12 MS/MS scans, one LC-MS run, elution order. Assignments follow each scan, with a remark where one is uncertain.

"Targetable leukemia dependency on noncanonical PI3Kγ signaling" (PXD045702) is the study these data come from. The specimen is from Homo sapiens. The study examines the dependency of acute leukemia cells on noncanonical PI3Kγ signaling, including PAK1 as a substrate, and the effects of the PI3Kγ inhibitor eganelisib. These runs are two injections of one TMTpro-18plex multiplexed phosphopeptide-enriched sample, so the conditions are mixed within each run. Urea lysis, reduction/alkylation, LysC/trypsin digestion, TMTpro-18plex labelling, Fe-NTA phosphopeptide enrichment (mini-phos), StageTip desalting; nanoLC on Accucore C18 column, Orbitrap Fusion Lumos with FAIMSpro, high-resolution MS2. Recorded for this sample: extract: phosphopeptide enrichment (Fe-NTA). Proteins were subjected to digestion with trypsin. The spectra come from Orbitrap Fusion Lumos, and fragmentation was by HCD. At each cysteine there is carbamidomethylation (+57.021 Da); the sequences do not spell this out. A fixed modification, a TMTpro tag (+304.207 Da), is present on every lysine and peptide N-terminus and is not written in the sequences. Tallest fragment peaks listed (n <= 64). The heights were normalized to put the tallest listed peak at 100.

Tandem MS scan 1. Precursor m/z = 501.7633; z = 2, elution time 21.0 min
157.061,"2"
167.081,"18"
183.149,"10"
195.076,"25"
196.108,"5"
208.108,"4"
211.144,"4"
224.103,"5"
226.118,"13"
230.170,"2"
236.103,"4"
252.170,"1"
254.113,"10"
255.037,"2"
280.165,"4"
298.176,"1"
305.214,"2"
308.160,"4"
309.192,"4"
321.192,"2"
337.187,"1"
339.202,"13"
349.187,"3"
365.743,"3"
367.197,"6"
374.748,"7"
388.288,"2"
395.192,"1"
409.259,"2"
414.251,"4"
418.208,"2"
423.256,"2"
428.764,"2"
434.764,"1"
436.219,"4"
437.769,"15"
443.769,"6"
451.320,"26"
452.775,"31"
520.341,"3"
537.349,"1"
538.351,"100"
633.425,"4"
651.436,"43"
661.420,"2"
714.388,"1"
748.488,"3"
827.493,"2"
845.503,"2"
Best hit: unassigned
Neutral mass: 1001.512 Da

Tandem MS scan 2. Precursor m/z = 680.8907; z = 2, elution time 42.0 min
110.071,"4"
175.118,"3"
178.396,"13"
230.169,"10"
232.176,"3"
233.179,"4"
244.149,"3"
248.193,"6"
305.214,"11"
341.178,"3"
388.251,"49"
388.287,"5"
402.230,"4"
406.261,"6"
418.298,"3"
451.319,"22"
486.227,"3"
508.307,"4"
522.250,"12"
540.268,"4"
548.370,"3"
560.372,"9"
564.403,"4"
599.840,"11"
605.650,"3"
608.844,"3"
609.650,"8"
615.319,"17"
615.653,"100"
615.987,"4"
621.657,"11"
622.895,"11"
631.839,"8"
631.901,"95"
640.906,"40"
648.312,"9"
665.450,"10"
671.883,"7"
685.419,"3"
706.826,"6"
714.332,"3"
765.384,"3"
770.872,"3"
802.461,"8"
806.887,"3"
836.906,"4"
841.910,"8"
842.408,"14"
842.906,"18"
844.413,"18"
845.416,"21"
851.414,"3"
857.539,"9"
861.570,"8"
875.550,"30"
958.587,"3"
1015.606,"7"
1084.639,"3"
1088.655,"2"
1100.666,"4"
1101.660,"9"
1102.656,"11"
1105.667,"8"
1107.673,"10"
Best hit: no confident match
Neutral mass: 1359.767 Da

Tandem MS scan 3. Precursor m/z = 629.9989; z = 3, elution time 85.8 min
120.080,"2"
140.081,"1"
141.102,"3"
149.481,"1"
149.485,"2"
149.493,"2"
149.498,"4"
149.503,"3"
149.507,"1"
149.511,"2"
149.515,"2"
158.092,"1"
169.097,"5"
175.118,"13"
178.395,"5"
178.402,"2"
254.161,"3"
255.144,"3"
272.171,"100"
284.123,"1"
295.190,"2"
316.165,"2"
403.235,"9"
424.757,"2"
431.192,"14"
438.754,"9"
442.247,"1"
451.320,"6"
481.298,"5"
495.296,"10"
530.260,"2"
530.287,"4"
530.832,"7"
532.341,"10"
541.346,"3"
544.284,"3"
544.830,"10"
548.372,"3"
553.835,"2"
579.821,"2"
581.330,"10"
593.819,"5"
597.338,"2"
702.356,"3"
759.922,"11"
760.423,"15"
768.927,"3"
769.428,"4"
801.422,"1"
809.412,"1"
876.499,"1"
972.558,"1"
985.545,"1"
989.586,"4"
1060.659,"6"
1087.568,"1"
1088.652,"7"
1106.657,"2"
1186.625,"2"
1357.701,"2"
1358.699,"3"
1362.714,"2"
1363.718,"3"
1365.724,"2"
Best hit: no peptide assigned
Neutral mass: 1886.975 Da

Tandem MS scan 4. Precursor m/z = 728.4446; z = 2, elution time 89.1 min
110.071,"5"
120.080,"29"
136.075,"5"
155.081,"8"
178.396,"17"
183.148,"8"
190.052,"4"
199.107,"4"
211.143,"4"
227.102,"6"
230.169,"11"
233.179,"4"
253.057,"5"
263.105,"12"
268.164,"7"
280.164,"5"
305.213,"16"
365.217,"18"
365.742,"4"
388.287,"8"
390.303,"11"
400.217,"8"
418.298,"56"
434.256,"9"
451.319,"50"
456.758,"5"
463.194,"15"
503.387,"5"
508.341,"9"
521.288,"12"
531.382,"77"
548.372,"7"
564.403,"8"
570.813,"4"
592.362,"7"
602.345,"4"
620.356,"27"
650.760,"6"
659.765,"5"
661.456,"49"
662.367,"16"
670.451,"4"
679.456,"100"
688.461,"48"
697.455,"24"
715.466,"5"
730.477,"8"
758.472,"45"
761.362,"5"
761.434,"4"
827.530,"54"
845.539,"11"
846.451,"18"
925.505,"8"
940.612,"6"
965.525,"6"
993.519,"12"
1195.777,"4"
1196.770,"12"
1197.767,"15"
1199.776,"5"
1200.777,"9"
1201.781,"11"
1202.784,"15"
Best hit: LLPS(+79.97)PLK
How sure: 0.95
Other candidates: none
Modified residues: phosphorylation on S4
Protein match: Integrator complex subunit 9 (INTS9, Q9NV88)
Neutral mass: 1454.875 Da
Explained peaks: 451.319 [y1] | 564.403 [y2] | 661.456 [y3] | 925.505 [y5] | 418.298 [b1] | 531.382 [b2] | 730.477 [y4-H3PO4] | 365.742 [y4-H3PO4^2] | 827.530 [y5-H3PO4] | 940.612 [y6-H3PO4] | 697.455 [b4-H3PO4] | 390.303 [a1] | 503.387 [a2] | 679.456 [parent-H3PO4^2] | 183.148 [LP-CO internal] | 211.143 [LP internal] | 305.213 [tag ion]

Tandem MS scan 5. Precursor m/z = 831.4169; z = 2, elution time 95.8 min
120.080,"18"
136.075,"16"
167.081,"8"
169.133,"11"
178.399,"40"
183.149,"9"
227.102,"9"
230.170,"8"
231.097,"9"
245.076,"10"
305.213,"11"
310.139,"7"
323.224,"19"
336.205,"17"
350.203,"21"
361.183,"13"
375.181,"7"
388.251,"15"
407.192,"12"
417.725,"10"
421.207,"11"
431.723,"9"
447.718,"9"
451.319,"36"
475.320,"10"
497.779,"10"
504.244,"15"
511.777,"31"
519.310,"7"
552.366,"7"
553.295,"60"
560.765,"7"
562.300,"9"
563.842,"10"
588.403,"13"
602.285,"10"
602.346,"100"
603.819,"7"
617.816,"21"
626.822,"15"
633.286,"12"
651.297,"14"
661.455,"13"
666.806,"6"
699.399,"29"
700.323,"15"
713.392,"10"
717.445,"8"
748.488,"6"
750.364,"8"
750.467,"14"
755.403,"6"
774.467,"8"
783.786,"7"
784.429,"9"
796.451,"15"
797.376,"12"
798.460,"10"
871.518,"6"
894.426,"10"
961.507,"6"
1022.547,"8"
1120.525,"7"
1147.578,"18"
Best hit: unknown
Neutral mass: 1660.819 Da

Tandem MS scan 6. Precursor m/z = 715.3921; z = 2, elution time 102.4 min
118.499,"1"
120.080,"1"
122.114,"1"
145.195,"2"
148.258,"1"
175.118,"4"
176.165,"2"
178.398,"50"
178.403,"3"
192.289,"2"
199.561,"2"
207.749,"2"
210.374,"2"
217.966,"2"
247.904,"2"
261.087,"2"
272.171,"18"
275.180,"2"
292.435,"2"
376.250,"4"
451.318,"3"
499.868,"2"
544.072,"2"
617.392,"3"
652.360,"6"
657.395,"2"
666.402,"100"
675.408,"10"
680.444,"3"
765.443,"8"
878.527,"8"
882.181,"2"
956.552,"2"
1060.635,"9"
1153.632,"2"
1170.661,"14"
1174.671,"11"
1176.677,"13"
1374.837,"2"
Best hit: not identified
Neutral mass: 1428.770 Da

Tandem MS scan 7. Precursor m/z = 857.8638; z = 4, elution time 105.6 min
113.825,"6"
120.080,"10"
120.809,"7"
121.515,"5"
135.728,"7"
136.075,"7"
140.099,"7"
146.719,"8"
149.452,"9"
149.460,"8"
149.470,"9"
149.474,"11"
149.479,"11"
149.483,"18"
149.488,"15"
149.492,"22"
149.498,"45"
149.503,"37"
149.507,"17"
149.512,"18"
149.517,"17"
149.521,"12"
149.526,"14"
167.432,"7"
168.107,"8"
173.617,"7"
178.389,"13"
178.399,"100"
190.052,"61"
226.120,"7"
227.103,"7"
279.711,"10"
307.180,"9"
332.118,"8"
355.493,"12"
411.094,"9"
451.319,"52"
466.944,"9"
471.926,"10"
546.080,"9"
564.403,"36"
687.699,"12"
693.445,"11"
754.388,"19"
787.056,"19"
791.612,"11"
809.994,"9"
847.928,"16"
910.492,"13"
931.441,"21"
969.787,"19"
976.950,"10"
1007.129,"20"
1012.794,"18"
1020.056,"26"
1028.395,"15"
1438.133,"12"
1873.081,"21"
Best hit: no reliable match
Neutral mass: 3427.426 Da

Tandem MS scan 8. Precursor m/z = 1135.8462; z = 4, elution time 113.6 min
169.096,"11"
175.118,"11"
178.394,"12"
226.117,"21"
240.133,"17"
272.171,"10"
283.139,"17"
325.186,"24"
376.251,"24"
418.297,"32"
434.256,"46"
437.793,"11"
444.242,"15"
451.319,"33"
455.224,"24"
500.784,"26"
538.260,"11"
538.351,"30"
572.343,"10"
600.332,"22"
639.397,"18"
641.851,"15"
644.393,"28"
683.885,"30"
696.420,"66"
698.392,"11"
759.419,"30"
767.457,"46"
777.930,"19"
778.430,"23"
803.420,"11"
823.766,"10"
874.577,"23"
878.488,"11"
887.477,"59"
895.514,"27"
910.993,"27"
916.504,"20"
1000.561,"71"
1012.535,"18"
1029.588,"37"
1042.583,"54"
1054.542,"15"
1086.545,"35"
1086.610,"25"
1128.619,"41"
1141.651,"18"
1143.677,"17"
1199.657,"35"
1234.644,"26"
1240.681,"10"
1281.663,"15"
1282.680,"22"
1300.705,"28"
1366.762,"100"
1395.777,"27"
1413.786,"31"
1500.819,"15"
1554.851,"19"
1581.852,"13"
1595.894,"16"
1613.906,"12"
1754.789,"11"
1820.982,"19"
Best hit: none found
Neutral mass: 4539.356 Da

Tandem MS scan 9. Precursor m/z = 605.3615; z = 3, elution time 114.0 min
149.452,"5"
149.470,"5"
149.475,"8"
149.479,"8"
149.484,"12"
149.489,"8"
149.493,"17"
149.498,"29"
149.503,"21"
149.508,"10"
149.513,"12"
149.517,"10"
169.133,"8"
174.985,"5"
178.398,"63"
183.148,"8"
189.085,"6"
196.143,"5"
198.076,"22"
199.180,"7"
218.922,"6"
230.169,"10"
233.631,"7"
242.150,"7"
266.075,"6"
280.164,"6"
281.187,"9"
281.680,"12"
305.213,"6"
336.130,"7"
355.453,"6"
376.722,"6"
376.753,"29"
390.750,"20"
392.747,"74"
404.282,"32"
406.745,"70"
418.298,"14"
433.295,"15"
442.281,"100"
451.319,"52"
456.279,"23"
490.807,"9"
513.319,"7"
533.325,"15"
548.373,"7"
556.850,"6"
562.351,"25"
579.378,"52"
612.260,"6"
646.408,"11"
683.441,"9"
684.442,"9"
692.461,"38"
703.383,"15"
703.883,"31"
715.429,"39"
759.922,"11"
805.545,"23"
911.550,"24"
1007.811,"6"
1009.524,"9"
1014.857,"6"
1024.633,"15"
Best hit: IDIS(+79.97)PVLLQK
How sure: 0.99
Other candidates: none
Modified residues: phosphorylation on S4
Protein match: Double-strand break repair protein MRE11 (MRE11, P49959)
Neutral mass: 1813.063 Da
Explained peaks: 451.319 [y1] | 579.378 [y2] | 692.461 [y3] | 805.545 [y4] | 418.298 [b1] | 533.325 [b2] | 646.408 [b3] | 1009.524 [b6] | 562.351 [y2-NH3] | 281.680 [y2-NH3^2] | 715.429 [b4-H3PO4] | 911.550 [b6-H3PO4] | 1024.633 [b7-H3PO4] | 305.213 [tag ion]

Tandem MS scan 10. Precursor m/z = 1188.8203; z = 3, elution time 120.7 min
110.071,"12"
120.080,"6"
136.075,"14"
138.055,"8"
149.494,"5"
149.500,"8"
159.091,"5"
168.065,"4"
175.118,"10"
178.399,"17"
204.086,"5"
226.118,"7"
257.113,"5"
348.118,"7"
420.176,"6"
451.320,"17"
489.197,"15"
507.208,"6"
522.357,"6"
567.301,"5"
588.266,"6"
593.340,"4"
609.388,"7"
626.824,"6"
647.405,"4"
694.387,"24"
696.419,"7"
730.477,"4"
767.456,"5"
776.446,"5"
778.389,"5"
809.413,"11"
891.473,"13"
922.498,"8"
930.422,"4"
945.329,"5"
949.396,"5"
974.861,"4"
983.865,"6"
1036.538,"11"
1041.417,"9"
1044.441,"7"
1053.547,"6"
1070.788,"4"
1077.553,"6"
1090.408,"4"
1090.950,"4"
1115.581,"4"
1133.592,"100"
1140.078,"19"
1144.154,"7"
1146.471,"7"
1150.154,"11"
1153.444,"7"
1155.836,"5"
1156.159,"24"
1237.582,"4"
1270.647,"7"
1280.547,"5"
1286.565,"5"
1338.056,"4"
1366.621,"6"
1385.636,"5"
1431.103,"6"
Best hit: unidentified
Neutral mass: 3563.439 Da

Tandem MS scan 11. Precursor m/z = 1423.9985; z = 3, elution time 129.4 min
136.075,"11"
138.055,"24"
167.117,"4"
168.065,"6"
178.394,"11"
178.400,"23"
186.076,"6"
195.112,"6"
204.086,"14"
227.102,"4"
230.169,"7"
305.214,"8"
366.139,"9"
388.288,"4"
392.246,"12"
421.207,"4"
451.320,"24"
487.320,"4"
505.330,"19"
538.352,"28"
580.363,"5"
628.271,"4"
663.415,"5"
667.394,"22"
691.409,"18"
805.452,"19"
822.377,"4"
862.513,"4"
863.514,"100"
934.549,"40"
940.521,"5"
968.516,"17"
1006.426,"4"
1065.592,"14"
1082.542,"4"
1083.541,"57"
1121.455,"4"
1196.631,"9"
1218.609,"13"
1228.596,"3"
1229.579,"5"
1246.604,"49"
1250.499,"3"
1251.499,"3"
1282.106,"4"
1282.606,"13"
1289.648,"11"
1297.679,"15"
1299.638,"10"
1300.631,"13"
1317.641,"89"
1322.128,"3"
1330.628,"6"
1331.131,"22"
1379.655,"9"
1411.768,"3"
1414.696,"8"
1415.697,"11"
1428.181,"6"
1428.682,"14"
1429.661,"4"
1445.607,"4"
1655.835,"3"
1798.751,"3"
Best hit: no reliable match
Neutral mass: 4268.974 Da

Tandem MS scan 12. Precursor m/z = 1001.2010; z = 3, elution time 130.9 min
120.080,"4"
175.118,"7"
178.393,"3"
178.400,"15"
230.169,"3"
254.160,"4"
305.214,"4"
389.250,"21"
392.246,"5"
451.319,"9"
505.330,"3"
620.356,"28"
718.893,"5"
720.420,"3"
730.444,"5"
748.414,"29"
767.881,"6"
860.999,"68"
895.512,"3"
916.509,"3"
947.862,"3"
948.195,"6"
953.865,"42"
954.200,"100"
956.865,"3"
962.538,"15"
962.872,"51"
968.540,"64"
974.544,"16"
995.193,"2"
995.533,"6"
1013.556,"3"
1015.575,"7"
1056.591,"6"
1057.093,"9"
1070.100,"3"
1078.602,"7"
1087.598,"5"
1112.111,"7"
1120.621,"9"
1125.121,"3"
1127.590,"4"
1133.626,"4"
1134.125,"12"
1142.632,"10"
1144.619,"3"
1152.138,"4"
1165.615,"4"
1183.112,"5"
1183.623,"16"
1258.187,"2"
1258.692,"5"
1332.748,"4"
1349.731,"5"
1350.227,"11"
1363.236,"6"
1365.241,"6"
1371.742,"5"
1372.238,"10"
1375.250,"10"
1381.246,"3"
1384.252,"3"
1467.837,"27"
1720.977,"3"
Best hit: MLAQYRISM(+15.99)AAYVSGELEHVTRR
How sure: 0.20
Other candidates: EIEEIPAYLPNGAALKDS(+79.97)VQR (0.20)
Neutral mass: 3000.581 Da
Explained peaks (top candidate): 175.118 [y1] | 1183.623 [y10] | 1127.590 [y19^2] | 1165.615 [y10-H2O] | 1183.112 [y20-NH3^2] | 995.193 [parent-H2O^3] | 995.533 [parent-NH3^3] | 305.214 [tag ion]